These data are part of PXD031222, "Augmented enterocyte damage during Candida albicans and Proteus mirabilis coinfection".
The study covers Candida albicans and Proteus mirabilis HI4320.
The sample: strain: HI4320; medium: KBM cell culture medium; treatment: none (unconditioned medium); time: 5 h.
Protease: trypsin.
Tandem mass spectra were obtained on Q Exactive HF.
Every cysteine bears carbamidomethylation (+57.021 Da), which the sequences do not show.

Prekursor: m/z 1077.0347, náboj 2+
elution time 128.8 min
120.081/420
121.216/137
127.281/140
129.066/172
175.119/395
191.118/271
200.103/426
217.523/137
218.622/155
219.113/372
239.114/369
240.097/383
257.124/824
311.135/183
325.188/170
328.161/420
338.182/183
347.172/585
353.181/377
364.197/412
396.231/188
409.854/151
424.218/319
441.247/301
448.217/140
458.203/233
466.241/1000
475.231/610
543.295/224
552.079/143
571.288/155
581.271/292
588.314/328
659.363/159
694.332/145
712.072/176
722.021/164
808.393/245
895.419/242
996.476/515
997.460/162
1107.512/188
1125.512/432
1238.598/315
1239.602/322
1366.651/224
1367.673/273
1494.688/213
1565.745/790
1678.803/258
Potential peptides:
  FAQQIAQQLETSNLDQYR (confidence 99%)
PTMs: none | Chemical formula: C93H145N27O32 | Monoisotopic mass: 2152.0549 Da | Share of listed intensity explained: 65% | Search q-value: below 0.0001 | Protein's organism: Proteus mirabilis | Order not fixed by the main ion series: F1-A2, A6-Q7, N13-L14
Peak labels:
m/z 120.081: Imm-F
m/z 175.119: y1
m/z 191.118: a2
m/z 200.103: int. AQ
m/z 219.113: b2
m/z 257.124: int. QQ
m/z 328.161: int. AQQ
m/z 338.182: y2
m/z 347.172: b3
m/z 441.247: int. AQQI
m/z 458.203: b4-17
m/z 466.241: y3
m/z 475.231: b4
m/z 571.288: b5-17
m/z 581.271: y4
m/z 588.314: b5
m/z 808.393: y6
m/z 895.419: y7
m/z 996.476: y8
m/z 1107.512: y9-18
m/z 1125.512: y9
m/z 1238.598: y10
m/z 1239.602: y10 isotope
m/z 1366.651: y11
m/z 1565.745: y13